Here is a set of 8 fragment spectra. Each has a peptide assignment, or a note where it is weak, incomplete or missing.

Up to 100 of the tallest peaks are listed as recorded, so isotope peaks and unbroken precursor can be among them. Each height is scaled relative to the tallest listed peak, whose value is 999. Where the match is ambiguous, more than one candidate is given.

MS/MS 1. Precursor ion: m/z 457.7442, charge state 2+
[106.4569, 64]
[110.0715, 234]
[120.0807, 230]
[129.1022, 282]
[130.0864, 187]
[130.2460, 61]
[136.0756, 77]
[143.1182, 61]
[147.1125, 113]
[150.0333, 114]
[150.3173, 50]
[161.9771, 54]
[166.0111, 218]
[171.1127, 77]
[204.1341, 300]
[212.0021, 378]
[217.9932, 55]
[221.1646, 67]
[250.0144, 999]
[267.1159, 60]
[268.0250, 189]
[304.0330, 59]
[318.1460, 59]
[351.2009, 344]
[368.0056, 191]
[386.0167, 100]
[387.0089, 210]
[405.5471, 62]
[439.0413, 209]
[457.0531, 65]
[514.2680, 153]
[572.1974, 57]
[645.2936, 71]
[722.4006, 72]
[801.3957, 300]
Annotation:
y1 +K 147.1125
y2 +G 204.1341
y3 +F 351.2009
y4 +Y 514.2680
y7 +GVM 801.3957
b2 +IG 171.1127
y1-H2O 129.1022
y1-NH3 130.0864
a2 143.1182
imm. F 120.0807
imm. Y 136.0756
Sequence: IGVMYFGK
P(correct): 99%
Precursor error: +0.8 ppm
Backbone bonds with an ion: 6 of 7
Precursor neutral mass: 913.474 Da
Stretches of unproven order: V3-M4

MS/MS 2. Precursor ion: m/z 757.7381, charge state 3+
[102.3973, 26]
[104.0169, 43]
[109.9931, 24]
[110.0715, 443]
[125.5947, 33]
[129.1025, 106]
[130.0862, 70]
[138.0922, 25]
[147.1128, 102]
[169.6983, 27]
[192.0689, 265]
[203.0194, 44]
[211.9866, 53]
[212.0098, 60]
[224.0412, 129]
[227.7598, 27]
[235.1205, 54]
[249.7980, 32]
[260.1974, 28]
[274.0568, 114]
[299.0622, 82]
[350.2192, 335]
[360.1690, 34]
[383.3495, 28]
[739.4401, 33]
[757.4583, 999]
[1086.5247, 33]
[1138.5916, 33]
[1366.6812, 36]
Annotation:
y1 +K 147.1128
y2 +L 260.1974
b3 +VLH 350.2192
y1-H2O 129.1025
y1-NH3 130.0862
int(HP) 235.1205
int(C[+71.0371]GK) 360.1690
imm. H 110.0715
Sequence: VLHPVC[+71.0371]GKPMVEHVVDEALK
P(correct): 90%
Precursor neutral mass: 2270.192 Da

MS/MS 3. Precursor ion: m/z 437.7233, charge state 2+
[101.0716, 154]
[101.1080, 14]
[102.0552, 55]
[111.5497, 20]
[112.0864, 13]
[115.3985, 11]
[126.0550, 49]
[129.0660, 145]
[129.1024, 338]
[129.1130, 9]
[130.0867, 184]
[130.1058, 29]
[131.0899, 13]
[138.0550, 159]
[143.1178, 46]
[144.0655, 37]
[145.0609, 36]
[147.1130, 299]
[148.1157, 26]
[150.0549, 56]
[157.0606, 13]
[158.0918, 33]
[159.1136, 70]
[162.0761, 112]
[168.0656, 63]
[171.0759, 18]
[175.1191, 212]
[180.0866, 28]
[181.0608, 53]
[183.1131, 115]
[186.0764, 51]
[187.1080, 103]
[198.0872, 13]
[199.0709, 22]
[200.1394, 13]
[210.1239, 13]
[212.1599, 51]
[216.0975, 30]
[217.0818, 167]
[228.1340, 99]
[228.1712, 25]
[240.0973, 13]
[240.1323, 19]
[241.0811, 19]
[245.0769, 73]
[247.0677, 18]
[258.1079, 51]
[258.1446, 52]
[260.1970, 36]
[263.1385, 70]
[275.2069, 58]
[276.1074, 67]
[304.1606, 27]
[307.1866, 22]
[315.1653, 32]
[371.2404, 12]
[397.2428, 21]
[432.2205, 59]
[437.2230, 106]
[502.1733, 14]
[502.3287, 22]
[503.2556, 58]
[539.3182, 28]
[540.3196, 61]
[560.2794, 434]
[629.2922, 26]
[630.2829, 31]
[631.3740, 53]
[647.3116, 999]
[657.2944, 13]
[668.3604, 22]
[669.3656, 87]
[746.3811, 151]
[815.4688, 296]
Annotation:
y1 +R 175.1191
y2 +E 304.1606
y3 +Q 432.2205
y4 +A 503.2556
y5 +G 560.2794
y6 +S 647.3116
y7 +V 746.3811
b2 +GA 129.0660
b3 +V 228.1340
b4 +S 315.1653
y1-NH3 158.0918
y6-NH3 630.2829
b3-H2O 210.1239
a2 101.0716
a3 200.1394
int(SG) 145.0609
int(VS-CO) 159.1136
int(VS) 187.1080
int(SGA-H2O) 198.0872
int(SGA) 216.0975
int(QE-H2O) 240.0973
int(AVS-H2O) 240.1323
int(QE) 258.1079
int(AVS) 258.1446
imm. E 102.0552
imm. R-NH3 112.0864
imm. R 129.1130
Sequence: GAVSGAQER
P(correct): 99%
Precursor error: +1.8 ppm
Backbone bonds with an ion: 7 of 8
Precursor neutral mass: 873.432 Da
Stretches of unproven order: G1-A2

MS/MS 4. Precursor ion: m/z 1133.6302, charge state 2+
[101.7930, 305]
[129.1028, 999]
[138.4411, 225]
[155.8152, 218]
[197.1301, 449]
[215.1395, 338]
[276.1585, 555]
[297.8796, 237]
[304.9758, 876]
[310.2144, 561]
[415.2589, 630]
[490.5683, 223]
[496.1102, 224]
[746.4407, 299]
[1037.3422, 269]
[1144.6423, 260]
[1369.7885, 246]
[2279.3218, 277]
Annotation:
y2 +KE 276.1585
y12 1369.7885
b2 +IT 215.1395
b4 +LS 415.2589
b2-H2O 197.1301
b3-H2O 310.2144
Sequence: ITLSPEGAQLLLEEIQAALKE
P(correct): 60%
Precursor neutral mass: 2265.246 Da

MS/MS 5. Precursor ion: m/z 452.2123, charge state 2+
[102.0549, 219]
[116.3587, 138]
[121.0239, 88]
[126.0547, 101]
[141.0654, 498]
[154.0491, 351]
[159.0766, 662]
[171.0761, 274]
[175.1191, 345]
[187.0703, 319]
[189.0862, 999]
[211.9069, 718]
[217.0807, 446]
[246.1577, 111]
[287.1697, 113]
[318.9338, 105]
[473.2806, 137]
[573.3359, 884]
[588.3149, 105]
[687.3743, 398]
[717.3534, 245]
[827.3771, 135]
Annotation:
y1 +R 175.1191
y2 +A 246.1577
y4 +NL 473.2806
y5 +D 588.3149
y6 +E 717.3534
b2 +GE 187.0703
a2 159.0766
imm. E 102.0549
Sequence: GEEDNLAR
P(correct): 99%
Precursor error: +0.7 ppm
Backbone bonds with an ion: 5 of 7
Precursor neutral mass: 902.410 Da
Stretches of unproven order: G1-E2, N5-L6

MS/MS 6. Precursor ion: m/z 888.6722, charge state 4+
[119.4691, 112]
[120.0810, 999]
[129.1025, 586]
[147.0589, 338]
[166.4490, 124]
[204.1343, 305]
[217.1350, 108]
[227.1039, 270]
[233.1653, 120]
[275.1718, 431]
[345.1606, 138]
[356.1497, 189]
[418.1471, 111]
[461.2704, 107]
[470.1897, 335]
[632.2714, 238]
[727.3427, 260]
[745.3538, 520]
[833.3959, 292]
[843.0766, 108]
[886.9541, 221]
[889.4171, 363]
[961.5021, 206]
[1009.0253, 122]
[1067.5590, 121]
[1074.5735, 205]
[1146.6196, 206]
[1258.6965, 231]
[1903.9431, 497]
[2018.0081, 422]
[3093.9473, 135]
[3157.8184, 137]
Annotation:
y2 +GK 204.1343
y3 +A 275.1718
y5 +SV 461.2704
y9 833.3959
y10 +K 961.5021
y11 +L 1074.5735
y13 +LA 1258.6965
y18 2+ 886.9541
y19 +M 1903.9431
y20 2+ +I 1009.0253
b6 632.2714
b7 +I 745.3538
y1-H2O 129.1025
b7-H2O 727.3427
int(PE) 227.1039
int(C[+71.0371]GI) 345.1606
int(PEEN) 470.1897
imm. F 120.0810
Sequence: LATDC[+71.0371]GIPEENC[+71.0371]FIMDNGEVLALKGDEASVAGK
P(correct): 90%
Precursor neutral mass: 3550.660 Da

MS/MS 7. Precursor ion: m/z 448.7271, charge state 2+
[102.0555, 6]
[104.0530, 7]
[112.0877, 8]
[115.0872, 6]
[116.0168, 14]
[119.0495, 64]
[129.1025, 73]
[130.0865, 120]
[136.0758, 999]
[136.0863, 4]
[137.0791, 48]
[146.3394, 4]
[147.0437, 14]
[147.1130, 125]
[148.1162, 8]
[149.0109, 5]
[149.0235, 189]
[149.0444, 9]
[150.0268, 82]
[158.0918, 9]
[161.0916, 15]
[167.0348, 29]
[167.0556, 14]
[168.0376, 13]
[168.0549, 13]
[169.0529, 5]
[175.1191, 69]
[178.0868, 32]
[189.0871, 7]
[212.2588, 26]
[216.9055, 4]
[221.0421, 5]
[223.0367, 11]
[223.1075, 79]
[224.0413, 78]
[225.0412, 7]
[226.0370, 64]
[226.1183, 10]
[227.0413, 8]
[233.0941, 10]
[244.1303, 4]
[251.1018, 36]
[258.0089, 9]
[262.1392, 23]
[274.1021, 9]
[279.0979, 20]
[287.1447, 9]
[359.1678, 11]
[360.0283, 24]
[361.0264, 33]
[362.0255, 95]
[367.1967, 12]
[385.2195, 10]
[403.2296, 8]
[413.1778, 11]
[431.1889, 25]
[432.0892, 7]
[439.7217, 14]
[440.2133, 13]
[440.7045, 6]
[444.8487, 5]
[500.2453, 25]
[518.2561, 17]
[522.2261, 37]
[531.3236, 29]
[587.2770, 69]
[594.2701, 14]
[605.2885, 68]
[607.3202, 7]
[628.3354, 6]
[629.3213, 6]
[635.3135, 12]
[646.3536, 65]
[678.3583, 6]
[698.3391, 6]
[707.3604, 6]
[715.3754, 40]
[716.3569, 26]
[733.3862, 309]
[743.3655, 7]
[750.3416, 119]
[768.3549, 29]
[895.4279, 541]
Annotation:
y1 +K 147.1130
y2 +D 262.1392
y4 +RL 531.3236
y5 +D 646.3536
y6 +S 733.3862
y6 2+ 367.1967
b2 +YS 251.1018
b4 +DR 522.2261
b5 +L 635.3135
b6 +D 750.3416
y1-H2O 129.1025
y1-NH3 130.0865
y2-H2O 244.1303
y5-H2O 628.3354
y5-NH3 629.3213
y6-H2O 715.3754
y6-NH3 716.3569
b2-H2O 233.0941
a2 223.1075
a5 607.3202
parent-H2O 2+ 439.7217
parent-NH3 2+ 440.2133
int(SDR) 359.1678
int(DRL) 385.2195
int(DRLD) 500.2453
imm. R-NH3 112.0877
imm. Y 136.0758
imm. Y M+1 137.0791
y1 M+1 148.1162
Sequence: YSDRLDK
P(correct): 99%
Precursor error: -0.3 ppm
Backbone bonds with an ion: 6 of 6
Precursor neutral mass: 895.440 Da
Stretches of unproven order: none

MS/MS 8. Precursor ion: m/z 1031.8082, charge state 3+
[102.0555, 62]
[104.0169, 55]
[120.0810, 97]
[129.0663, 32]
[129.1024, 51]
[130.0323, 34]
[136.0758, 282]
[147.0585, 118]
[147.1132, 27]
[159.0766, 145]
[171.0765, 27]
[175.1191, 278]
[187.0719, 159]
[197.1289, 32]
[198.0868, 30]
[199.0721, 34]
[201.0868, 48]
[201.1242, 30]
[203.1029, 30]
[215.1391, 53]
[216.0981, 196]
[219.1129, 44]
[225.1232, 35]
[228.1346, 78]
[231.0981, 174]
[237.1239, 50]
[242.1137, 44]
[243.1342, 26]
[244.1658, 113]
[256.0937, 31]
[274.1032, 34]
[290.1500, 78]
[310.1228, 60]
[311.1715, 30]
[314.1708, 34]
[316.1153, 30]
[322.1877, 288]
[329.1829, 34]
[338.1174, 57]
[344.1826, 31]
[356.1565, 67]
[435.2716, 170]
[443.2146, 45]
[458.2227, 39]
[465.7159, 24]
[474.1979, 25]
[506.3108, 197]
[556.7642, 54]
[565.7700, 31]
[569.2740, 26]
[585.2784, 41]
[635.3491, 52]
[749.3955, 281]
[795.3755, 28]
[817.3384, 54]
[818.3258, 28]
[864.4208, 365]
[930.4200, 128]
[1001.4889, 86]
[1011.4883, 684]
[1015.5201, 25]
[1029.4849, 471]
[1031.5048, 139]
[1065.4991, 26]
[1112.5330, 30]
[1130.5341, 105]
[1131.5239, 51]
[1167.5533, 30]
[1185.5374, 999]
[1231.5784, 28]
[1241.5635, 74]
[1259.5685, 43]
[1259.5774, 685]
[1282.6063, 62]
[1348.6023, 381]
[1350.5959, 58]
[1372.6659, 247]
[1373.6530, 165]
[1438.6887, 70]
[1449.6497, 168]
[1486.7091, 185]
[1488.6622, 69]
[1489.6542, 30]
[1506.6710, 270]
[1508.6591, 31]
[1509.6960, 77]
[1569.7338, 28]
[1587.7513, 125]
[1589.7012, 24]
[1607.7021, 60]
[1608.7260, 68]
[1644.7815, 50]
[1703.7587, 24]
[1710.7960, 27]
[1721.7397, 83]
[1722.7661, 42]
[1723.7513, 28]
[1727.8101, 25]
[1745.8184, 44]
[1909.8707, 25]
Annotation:
y1 +R 175.1191
y2 +F 322.1877
y3 +L 435.2716
y4 +A 506.3108
y5 +E 635.3491
y6 +N 749.3955
y7 +D 864.4208
y8 +F 1011.4883
y9 +C[+71.0371] 1185.5374
y10 +Y 1348.6023
y11 +T 1449.6497
y12 +G 1506.6710
y13 +T 1607.7021
b2 +DA 187.0719
b3 +S 274.1032
b7 817.3384
b8 +L 930.4200
b8 2+ 465.7159
b9 +V 1029.4849
b10 +T 1130.5341
b10 2+ 565.7700
b11 +E 1259.5774
b12 +I 1372.6659
b13 +N 1486.7091
b14 +T 1587.7513
b15 +G 1644.7815
b16 +T 1745.8184
y12-H2O 1488.6622
y13-H2O 1589.7012
y14-H2O 1703.7587
b3-H2O 256.0937
b10-H2O 1112.5330
b10-H2O 2+ 556.7642
b11-H2O 1241.5635
b14-H2O 1569.7338
b16-H2O 1727.8101
a2 159.0766
a9 1001.4889
a11 1231.5784
int(NT-H2O) 198.0868
int(EA) 201.0868
int(VT) 201.1242
int(TE-CO) 203.1029
int(EI-CO) 215.1391
int(NT) 216.0981
int(EI-H2O) 225.1232
int(IN) 228.1346
int(TE) 231.0981
int(EI) 243.1342
int(YC[+71.0371]-CO) 310.1228
int(INT-H2O) 311.1715
int(EAL) 314.1708
int(INT) 329.1829
int(YC[+71.0371]) 338.1174
int(TEI) 344.1826
int(TEIN) 458.2227
imm. E 102.0555
imm. F 120.0810
imm. Y 136.0758
y12-H2O M+1 1489.6542
Sequence: DASEEERLVTEINTGTYC[+71.0371]FDNEALFR
P(correct): 90%
Precursor neutral mass: 3092.403 Da

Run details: The sample was taken from Bacillus subtilis subsp. subtilis str. 168. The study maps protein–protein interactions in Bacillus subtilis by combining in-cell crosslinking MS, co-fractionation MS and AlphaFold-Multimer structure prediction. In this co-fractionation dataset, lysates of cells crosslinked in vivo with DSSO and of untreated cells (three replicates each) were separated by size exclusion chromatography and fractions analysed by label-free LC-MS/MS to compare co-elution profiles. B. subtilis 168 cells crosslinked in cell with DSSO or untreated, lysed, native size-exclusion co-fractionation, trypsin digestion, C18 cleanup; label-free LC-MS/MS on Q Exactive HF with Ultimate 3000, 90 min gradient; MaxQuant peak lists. enzyme=trypsin.